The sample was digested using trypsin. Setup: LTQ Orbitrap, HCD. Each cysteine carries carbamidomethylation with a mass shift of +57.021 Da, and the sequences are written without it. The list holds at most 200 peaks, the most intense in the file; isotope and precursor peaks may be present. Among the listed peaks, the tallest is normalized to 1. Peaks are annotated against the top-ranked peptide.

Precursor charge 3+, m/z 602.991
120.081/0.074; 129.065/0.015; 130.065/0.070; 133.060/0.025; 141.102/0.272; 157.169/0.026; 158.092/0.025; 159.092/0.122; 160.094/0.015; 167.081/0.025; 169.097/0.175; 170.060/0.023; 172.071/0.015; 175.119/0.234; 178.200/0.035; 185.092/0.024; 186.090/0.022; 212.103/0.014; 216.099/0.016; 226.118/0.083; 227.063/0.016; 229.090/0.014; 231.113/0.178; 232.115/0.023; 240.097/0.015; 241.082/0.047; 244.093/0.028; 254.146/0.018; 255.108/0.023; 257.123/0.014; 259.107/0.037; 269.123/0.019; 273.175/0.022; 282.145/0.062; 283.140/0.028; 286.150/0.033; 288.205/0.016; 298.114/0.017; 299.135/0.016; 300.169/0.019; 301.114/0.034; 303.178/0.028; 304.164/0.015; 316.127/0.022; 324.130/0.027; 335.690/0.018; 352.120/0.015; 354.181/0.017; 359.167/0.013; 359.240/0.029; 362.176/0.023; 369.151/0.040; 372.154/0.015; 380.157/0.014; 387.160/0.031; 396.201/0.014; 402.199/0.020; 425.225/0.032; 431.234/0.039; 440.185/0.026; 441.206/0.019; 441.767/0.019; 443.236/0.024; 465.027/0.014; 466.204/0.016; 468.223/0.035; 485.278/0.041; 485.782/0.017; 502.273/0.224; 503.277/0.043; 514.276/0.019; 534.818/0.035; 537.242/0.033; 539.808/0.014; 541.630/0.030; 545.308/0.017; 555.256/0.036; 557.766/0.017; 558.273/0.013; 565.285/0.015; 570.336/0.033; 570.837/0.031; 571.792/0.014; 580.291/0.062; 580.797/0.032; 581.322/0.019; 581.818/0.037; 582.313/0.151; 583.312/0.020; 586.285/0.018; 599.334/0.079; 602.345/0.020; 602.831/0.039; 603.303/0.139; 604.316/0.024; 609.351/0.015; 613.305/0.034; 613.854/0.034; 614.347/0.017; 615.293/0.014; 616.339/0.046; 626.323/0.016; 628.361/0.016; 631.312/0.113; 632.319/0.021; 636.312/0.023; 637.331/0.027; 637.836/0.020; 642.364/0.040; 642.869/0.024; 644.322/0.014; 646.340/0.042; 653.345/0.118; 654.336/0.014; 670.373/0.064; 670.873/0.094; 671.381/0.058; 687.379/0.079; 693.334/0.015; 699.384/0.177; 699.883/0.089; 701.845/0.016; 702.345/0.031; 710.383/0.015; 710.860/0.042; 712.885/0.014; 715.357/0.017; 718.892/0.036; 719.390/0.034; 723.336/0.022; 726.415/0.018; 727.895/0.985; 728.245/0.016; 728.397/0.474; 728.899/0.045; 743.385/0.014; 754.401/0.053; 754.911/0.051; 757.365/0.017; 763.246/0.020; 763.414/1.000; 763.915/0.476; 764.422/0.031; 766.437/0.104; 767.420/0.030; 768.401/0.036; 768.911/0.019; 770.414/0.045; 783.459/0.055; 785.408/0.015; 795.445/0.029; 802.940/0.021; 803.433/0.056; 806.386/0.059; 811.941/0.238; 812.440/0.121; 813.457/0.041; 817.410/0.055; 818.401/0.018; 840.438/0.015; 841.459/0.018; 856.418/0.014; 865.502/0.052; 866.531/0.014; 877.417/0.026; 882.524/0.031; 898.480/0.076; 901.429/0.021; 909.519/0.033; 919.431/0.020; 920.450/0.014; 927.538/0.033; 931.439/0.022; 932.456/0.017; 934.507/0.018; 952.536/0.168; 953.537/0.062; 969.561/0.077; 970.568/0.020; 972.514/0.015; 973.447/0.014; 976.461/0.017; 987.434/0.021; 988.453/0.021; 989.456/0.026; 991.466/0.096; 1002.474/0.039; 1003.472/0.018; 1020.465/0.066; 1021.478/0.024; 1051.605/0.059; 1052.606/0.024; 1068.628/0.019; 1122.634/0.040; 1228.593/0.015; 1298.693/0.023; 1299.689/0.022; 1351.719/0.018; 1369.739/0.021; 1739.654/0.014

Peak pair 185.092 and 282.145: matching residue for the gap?
The gap amounts to 97.053; the matching residue is proline (P) at residue mass 97.053.

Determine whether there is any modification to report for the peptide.
Yes. Reportable: acetylation on the N-terminus.

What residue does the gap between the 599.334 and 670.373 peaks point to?
Measured gap 71.039 versus residue mass 71.037: a match to alanine (A).

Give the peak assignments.
y1 175.119 | y5 599.334 | y5^2 300.169 | y6 670.373 | y6^2 335.690 | y7 783.459 | y8 882.524 | y8^2 441.767 | y9 969.561 | y9^2 485.278 | y10 1068.628 | y10^2 534.818 | y11^2 570.336 | y12^2 613.854 | y13^2 642.364 | y14^2 670.873 | y15^2 699.384 | y16^2 727.895 | y17^2 763.414 | y18^2 811.941 | y18^3 541.630 | b2 185.092 | b3 282.145 | y1-NH3 158.092 | y5-NH3 582.313 | y6-NH3 653.345 | y7-NH3 766.437 | y8-NH3 865.502 | y9-NH3 952.536 | y10-NH3 1051.605 | y11-NH3 1122.634 | y16-H2O^2 718.892 | y18-H2O^2 802.940 | y18-NH3^2 803.433 | b2-H2O 167.081 | internal-AG 129.065 | internal-AP-CO 141.102 | internal-AP 169.097 | internal-NG 172.071 | internal-AGG 186.090 | internal-PN 212.103 | internal-GSA 216.099 | internal-PAG 226.118 | internal-PNG 269.123 | internal-APN 283.140 | internal-PNGR 425.225 | y9^2 13C 485.782 | y11^2 13C 570.837 | y5-NH3 13C 583.312 | y13^2 13C 642.869 | y15^2 13C 699.883 | y16-H2O^2 13C 719.390 | y16^2 13C 728.397 | y16^2 13C2 728.899 | y17^2 13C 763.915 | y17^2 13C2 764.422 | y18^2 13C 812.440 | y9-NH3 13C 953.537 | y9 13C 970.568 | y10-NH3 13C 1052.606

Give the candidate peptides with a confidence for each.
1. [Acetyl]-AAPAGGGGSAVSVLAPNGRR, 99%